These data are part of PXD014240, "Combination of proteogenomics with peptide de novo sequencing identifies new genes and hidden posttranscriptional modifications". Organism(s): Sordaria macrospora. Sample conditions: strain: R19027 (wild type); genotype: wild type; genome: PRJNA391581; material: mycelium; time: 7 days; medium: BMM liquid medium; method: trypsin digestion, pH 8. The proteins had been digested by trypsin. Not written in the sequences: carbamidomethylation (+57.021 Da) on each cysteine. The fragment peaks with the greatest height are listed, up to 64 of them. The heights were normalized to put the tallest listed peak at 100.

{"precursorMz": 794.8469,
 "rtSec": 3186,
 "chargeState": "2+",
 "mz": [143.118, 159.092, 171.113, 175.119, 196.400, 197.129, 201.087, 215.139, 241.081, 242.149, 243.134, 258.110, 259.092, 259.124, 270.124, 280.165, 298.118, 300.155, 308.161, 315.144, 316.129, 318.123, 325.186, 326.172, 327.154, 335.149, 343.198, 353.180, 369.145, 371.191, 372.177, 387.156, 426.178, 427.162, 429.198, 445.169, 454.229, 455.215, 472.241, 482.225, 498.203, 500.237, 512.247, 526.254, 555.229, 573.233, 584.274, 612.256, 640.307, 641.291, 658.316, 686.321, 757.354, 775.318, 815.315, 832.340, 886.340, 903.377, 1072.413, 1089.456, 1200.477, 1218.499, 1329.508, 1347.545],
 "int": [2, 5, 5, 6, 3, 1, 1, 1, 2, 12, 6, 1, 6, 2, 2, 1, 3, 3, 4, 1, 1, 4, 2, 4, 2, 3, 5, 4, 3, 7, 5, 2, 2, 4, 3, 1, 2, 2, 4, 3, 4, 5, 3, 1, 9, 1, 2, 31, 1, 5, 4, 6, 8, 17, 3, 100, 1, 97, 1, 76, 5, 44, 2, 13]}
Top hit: AGLEEWAGYGGYCR
Posterior probability: 0.99
Other contenders: none
Modifications: only the fixed ones; Matched intensity: 91%; Order not fixed by the main ion series: A1-L3, G11-Y12
Explained peaks:
y1: 175.119
y2: 335.149
y4: 555.229
y5: 612.256
y6: 775.318
y7: 832.340
y8: 903.377
y9: 1089.456
y10: 1218.499
y11: 1347.545
b3: 242.149
b4: 371.191
b5: 500.237
b6: 686.321
b7: 757.354
y2-NH3: 318.123
y7-NH3: 815.315
y8-NH3: 886.340
y9-NH3: 1072.413
y10-H2O: 1200.477
b4-H2O: 353.180
b5-H2O: 482.225
a4: 343.198
a5: 472.241
a6: 658.316
int GL-CO: 143.118
int GL: 171.113
int LE-CO: 215.139
int EE-H2O: 241.081
int LE: 243.134
int EE: 259.092
int EW-H2O: 298.118
int GLE: 300.155
int WAG: 315.144
int EW: 316.129
int LEE: 372.177
int EEW-H2O: 427.162
int GLEE: 429.198
int EEW: 445.169
immonium W: 159.092